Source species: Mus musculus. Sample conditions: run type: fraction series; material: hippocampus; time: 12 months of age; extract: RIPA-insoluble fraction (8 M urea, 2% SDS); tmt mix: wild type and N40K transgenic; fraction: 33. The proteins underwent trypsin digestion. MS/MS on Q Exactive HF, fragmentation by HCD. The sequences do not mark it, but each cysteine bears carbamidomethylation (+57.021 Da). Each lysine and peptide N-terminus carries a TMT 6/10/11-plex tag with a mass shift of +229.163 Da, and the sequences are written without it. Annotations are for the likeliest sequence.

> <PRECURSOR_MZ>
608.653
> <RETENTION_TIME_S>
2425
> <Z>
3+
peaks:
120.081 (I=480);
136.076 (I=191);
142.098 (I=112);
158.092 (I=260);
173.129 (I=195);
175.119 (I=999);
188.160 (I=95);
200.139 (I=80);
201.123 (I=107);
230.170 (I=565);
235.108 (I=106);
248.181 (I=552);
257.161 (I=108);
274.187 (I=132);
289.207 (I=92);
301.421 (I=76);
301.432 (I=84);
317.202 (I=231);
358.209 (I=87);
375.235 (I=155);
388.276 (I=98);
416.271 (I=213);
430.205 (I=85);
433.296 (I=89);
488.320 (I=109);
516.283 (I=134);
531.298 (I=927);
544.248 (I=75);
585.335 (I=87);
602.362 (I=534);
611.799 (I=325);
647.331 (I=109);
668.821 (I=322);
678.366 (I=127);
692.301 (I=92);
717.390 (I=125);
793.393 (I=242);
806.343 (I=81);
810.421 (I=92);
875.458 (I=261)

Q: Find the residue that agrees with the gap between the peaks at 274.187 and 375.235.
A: With a residue mass of 101.048, threonine (T) matches the gap of 101.048.

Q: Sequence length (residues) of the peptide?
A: It contains 14 residues.

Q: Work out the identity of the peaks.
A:
| m/z | ion |
|---|---|
| 175.119 | y_1 +R |
| 274.187 | y_2 +V |
| 375.235 | y_3 +T |
| 488.320 | y_4 +I |
| 602.362 | y_5 +N |
| 717.390 | y_6 +D |
| 875.458 | y_8 +GT |
| 516.283 | y_9^2 +R |
| 647.331 | y_11^2 +FN[+0.9840] |
| 317.202 | b_1 +S |
| 416.271 | b_2 +V |
| 531.298 | b_3 +D |
| 678.366 | b_4 +F |
| 793.393 | b_5 +N[+0.9840] |
| 611.799 | b_9^2 |
| 668.821 | b_10^2 +N |
| 158.092 | y_1-NH3 |
| 257.161 | y_2-NH3 |
| 358.209 | y_3-NH3 |
| 585.335 | y_5-NH3 |
| 289.207 | a_1 |
| 388.276 | a_2 |
| 173.129 | internal TV-CO |
| 201.123 | internal TV |
| 430.205 | internal N[+0.9840]RGT |
| 120.081 | immonium F |
| 230.170 | tag ion |

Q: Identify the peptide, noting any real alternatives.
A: SVDFN[+0.9840]RGTDNITVR
Est. probability: 99%

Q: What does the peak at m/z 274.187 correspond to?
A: The annotation at m/z 274.187 is y_2, which stands for the last 2 residues (VR), charge 1+.

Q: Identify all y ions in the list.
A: y1, y2, y3, y4, y5, y6, y8, y9 and y11.

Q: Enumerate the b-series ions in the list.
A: b1, b2, b3, b4, b5, b9 and b10.